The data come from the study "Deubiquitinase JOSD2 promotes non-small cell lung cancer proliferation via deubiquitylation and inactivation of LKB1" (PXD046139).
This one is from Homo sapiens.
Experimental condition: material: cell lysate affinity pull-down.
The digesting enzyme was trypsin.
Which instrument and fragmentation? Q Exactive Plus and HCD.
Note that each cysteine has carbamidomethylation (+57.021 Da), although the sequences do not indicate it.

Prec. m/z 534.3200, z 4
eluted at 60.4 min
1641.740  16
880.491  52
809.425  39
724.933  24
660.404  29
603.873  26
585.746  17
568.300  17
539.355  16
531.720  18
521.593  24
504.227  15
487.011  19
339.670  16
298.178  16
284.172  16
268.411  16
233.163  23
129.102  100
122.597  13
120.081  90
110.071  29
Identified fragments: y2 +HK (284.17) | y8 (880.49) | y11(2+) +VVK (603.87) | y12(2+) +I (660.40) | y13(2+) +E (724.93) | b5 (539.36) | y1-H2O (129.10) | internal IPS (298.18) | imm H (110.07) | imm F (120.08)
Proposed sequence: KIPSLFEIVVKPTVDLAHK
Certainty: 0.90
Chemical formula: C101H168N24O26
Share of listed intensity explained: 63%
Bonds covered: 6 of 18
Source protein: Zinc finger CCCH domain-containing protein 6 (ZC3H6, P61129)
Protein positions: 425-443
Species: Homo sapiens
Precursor neutral mass: 2133.251 Da
Residues whose order the peaks leave open: K1-L5, V9-K11, P12-A17, H18-K19